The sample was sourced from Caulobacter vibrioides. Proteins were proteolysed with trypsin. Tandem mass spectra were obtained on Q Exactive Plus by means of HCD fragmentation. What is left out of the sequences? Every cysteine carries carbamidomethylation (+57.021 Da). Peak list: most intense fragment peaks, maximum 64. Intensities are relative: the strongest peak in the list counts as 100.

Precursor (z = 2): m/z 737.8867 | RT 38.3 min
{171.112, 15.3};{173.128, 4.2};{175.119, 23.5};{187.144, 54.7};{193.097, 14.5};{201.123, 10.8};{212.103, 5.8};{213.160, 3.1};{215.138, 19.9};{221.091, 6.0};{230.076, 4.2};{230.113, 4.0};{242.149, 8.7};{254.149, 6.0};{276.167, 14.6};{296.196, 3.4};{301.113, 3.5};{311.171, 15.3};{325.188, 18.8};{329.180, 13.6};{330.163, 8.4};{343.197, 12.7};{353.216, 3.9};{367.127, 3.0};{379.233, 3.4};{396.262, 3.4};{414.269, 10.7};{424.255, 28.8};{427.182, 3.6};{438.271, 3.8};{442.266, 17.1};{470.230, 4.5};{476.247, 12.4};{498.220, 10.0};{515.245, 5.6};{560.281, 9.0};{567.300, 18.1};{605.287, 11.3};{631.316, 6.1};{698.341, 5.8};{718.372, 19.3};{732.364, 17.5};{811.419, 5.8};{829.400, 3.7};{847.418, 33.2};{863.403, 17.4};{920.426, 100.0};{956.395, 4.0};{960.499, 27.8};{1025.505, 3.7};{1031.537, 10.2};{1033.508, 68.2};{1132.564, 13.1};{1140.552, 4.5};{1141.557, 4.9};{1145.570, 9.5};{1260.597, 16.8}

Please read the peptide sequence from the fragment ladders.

The precursor is at m/z 737.8867, its charge is 2+, and its neutral mass is 1473.759 Da.

We read the y series from the C-terminus, starting from water plus a proton (19.018):
y1 175.119: +156.101 = R
y ion 560.281: +385.162 = an unread stretch
y ion 631.316: +71.035 = A
y ion 732.364: +101.048 = T
y ion 863.403: +131.039 = M
y ion 920.426: +57.023 = G
y ion 1033.508: +113.082 = L/I
Last y ion to MH+: 441.26 = an unread stretch

Reading the b ions from the N-terminus, with a proton (1.007) as the start:
b2 171.112: +170.105 = a mass that would fit A + V, or G + L/I
b3 242.149: +71.037 = A
b4 343.197: +101.048 = T
b5 442.266: +99.069 = V

That gives {170.105}ATVLGMTA{385.162}R; these steps do not settle the rest. I and L are not distinguished.

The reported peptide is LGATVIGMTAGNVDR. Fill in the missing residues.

170.105 Da is LG, whose residues add up to 170.106.
385.162 Da is GNVD, whose residues add up to 385.160.
The whole peptide comes to 1473.761 Da, against 1473.759 measured.

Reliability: firm
Annotation: 171.11 b2 | 173.13 int. TV-CO | 175.12 y1 | 201.12 int. TV | 212.10 int. GAT-H2O | 213.16 int. VI | 230.11 int. GAT | 242.15 b3 | 325.19 b4-H2O | 329.18 int. GATV | 343.20 b4 | 414.27 a5 | 424.26 b5-H2O | 442.27 b5 | 560.28 y5 | 631.32 y6 | 732.36 y7 | 863.40 y8 | 920.43 y9 | 1033.51 y10
Probably co-isolated: TLDNALEIEAETR, 2+, precursor 737.87. Ions: 215.14 b2 | 276.17 y2 | 330.16 b3 | 476.25 y4 | 515.25 b5 | 605.29 y5 | 718.37 y6 | 847.42 y7 | 960.50 y8 | 1031.54 y9